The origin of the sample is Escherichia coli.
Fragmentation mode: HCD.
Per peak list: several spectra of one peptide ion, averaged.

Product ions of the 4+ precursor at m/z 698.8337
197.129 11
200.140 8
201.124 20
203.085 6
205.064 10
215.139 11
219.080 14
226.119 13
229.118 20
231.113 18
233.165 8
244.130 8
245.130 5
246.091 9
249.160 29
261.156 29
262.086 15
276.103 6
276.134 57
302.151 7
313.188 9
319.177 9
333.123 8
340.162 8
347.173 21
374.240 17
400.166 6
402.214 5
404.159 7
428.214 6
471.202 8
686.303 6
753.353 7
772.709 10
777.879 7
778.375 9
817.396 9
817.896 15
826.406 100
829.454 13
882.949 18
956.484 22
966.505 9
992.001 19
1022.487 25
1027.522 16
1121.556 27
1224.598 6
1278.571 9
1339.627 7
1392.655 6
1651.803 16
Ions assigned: y2 261.16, y3 374.24, y7 829.45, y8 966.51, y10 1224.60, y11 1339.63, y13^2 777.88, y14 1651.80, y14^2 826.41, y15^2 882.95, y16^2 956.48, y17^2 992.00, y18^2 1027.52, y20^2 1121.56, b3 276.13, b4 347.17, y2-17 244.13, y14-18^2 817.40, y14-17^2 817.90, a4 319.18, internal-MA 203.09, internal-M[Oxidation]G 205.06, internal-AM[Oxidation] 219.08, internal-GGM 246.09, internal-M[Oxidation]GG 262.09, internal-AM[Oxidation]G 276.10, internal-PSK 313.19, internal-AM[Oxidation]GG 333.12, internal-PSKD 428.21, internal-PSKDEE 686.30, y13^2+i 778.38
Plausible peptides:
  GAFAM[Oxidation]GGMAAFIPSKDEEHNNQVLNK: 60%
  GAFAMGGM[Oxidation]AAFIPSKDEEHNNQVLNK: 40%
Protein match: Malate synthase A (aceB, P08997)
Position in protein: 323-348
Organism: Escherichia coli